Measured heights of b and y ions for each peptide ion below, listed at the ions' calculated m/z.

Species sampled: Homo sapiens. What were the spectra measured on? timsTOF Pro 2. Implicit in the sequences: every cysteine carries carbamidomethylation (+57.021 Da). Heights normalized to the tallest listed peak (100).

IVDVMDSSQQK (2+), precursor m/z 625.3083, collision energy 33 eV
m=328.187 h=7 (b3);
m=403.230 h=35 (y3);
m=577.294 h=100 (y5);
m=692.321 h=29 (y6);
m=760.355 h=18 (b7);
m=823.361 h=14 (y7);
m=847.387 h=26 (b8);
m=922.430 h=42 (y8);
m=1037.457 h=37 (y9)

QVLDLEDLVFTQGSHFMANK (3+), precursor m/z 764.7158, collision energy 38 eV
m=228.134 h=54 (b2);
m=261.156 h=58 (y2);
m=332.193 h=47 (y3);
m=341.218 h=46 (b3);
m=374.184 h=30 (y6^2);
m=417.700 h=17 (y7^2);
m=446.211 h=29 (y8^2);
m=456.245 h=30 (b4);
m=463.233 h=25 (y4);
m=510.240 h=43 (y9^2);
m=560.764 h=33 (y10^2);
m=569.329 h=28 (b5);
m=610.302 h=71 (y5);
m=634.298 h=78 (y11^2);
m=683.832 h=100 (y12^2);
m=698.372 h=21 (b6);
m=740.374 h=37 (y13^2);
m=747.361 h=29 (y6);
m=797.888 h=87 (y14^2);
m=813.399 h=26 (b7);
m=834.393 h=30 (y7);
m=862.409 h=49 (y15^2);
m=891.414 h=82 (y8);
m=915.457 h=14 (b16^2);
m=918.951 h=61 (y16^2);
m=926.483 h=31 (b8);
m=976.465 h=60 (y17^2);
m=1016.496 h=19 (b18^2);
m=1019.473 h=50 (y9);
m=1025.551 h=15 (b9);
m=1033.007 h=36 (y18^2);
m=1082.541 h=25 (y19^2);
m=1120.520 h=28 (y10);
m=1267.589 h=37 (y11);
m=1366.657 h=12 (y12)

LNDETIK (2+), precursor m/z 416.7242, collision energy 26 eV
m=228.134 h=16 (b2);
m=260.197 h=13 (y2);
m=343.161 h=9 (b3);
m=361.245 h=28 (y3);
m=490.287 h=31 (y4);
m=573.251 h=5 (b5);
m=605.314 h=66 (y5);
m=686.336 h=4 (b6);
m=719.357 h=100 (y6)

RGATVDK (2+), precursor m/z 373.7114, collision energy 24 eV
m=262.140 h=41 (y2);
m=285.167 h=60 (b3);
m=361.208 h=11 (y3);
m=386.215 h=59 (b4);
m=485.283 h=96 (b5);
m=590.314 h=25 (y6);
m=600.310 h=100 (b6)